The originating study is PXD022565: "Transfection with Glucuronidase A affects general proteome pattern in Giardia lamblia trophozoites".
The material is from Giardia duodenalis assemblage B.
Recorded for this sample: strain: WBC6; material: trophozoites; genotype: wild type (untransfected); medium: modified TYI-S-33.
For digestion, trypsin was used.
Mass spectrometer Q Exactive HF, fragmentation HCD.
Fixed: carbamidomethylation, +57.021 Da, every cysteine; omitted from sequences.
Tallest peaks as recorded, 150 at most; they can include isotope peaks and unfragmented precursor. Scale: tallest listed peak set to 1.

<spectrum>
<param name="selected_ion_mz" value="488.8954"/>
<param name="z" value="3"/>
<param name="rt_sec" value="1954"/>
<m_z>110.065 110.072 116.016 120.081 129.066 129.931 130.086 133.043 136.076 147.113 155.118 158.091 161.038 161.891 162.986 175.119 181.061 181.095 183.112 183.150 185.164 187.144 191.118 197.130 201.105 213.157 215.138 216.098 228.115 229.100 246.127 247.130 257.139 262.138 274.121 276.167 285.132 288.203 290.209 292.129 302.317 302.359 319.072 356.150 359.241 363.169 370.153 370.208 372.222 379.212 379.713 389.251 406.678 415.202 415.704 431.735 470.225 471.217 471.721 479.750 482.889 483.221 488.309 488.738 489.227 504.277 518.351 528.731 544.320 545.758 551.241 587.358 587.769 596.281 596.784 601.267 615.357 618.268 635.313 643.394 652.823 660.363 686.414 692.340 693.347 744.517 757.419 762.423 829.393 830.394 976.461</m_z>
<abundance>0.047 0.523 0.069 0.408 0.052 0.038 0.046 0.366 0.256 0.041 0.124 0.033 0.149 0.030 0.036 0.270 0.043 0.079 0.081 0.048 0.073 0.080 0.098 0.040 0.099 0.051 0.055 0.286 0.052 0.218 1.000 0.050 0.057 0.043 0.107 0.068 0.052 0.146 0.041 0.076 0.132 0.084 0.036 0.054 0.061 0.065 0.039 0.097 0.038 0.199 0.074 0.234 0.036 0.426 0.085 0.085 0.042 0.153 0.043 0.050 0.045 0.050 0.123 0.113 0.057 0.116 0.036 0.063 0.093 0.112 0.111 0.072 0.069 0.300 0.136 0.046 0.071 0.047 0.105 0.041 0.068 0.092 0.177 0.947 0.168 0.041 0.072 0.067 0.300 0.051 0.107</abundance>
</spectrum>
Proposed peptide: CLTNFHGMDITR - 99%
Chemical formula: C61H97N19O19S2 | Monoisotopic mass: 1463.6650 Da | Precursor error: -0.4 ppm | Matched intensity: 60% | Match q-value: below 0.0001 | Source protein: Small ribosomal subunit protein eS1 (QR46_3119, A0A132NS09) | Position in protein: 96-107 | Taxon: Giardia duodenalis
Identified fragments: imm. H = 110.072; imm. F = 120.081; a1+ = 133.043; y1-NH3+ = 158.091; y1+ = 175.119; internal LT-CO = 187.144; internal LT = 215.138; internal TN = 216.098; a2+ = 246.127; a2+ 13C = 247.130; internal FH-CO = 257.139; b2+ = 274.121; y2+ = 276.167; internal FH = 285.132; internal TNF = 363.169; y3-NH3+ = 372.222; y3+ = 389.251; b7-H2O++ = 406.678; y7++ = 415.202; y7++ 13C = 415.704; p-H2O+++ = 482.889; p-NH3+++ = 483.221; y4+ = 504.277; y9++ = 545.758; y10-NH3++ = 587.769; y10++ = 596.281; y10++ 13C = 596.784; b5-H2O+ = 618.268; y5+ = 635.313; y11++ = 652.823; y6+ = 692.340; y6+ 13C = 693.347; y7+ = 829.393; y7+ 13C = 830.394; y8+ = 976.461